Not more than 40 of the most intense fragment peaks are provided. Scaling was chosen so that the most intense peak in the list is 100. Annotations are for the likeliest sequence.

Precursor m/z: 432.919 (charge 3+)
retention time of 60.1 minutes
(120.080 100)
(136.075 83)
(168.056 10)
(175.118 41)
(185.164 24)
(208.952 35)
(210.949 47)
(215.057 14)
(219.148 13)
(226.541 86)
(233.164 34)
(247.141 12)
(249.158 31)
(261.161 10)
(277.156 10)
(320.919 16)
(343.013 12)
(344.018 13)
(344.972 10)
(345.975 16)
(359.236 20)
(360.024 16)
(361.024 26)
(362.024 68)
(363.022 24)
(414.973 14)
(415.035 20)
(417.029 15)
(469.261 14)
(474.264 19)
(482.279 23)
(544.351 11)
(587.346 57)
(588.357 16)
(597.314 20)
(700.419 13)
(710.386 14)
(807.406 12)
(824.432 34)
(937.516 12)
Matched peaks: b2 +LY at 277.156; b6 at 824.432; b7 +L at 937.516; b7(2+) at 469.261; b6-17 at 807.406; a2 at 249.158; imm. Y at 136.075
Suggested sequence: LYYLRDLRGK (outside chance)

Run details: The protein sample was treated with trypsin for digestion. Fragmentation was carried out by HCD, with Orbitrap Exploris 480 as the instrument.